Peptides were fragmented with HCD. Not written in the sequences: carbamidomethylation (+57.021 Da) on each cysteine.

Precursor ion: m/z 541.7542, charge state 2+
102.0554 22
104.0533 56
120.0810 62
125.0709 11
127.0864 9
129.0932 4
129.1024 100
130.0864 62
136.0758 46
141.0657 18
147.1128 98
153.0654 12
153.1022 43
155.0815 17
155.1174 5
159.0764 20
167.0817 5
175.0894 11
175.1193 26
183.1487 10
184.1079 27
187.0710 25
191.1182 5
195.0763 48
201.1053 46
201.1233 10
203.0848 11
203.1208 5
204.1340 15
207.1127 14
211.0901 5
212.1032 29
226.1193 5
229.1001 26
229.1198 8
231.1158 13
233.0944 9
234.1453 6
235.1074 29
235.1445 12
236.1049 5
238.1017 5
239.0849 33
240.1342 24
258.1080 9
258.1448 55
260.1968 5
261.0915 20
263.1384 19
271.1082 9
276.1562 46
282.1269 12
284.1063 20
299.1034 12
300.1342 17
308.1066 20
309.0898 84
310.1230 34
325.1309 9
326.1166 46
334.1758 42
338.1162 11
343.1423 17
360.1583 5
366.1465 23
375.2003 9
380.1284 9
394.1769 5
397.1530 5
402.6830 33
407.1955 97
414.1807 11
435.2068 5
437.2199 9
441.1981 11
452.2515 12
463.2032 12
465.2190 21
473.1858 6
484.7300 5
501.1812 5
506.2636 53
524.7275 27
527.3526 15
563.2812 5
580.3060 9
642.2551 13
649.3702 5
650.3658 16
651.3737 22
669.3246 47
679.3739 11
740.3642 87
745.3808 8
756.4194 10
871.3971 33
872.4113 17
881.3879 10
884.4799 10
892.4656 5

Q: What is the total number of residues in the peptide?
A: 9 residues.

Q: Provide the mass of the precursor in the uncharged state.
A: The calculation (m/z − 1.00728) × 2 returns 1081.494 Da.

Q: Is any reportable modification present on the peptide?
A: No, there is none to report.

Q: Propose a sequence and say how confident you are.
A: NPMAYVMEK, confident

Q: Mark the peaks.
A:
147.11  y(1)
276.16  y(2)
407.20  y(3)
506.26  y(4)
669.32  y(5)
740.36  y(6)
871.40  y(7)
484.73  y(8)^2+
212.10  b(2)
343.14  b(3)
414.18  b(4)
129.10  y(1)-18
130.09  y(1)-17
258.14  y(2)-18
195.08  b(2)-17
325.13  b(3)-18
326.12  b(3)-17
397.15  b(4)-17
184.11  a(2)
334.18  internal-AYV
360.16  internal-VME
366.15  internal-MAY
394.18  internal-YVM
463.20  internal-PMAY
465.22  internal-MAYV
102.06  imm(E)
104.05  imm(M)
136.08  imm(Y)

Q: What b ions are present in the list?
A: b2, b3 and b4.

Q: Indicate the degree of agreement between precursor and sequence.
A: The expected m/z is 541.7541, making the error +0.2 ppm.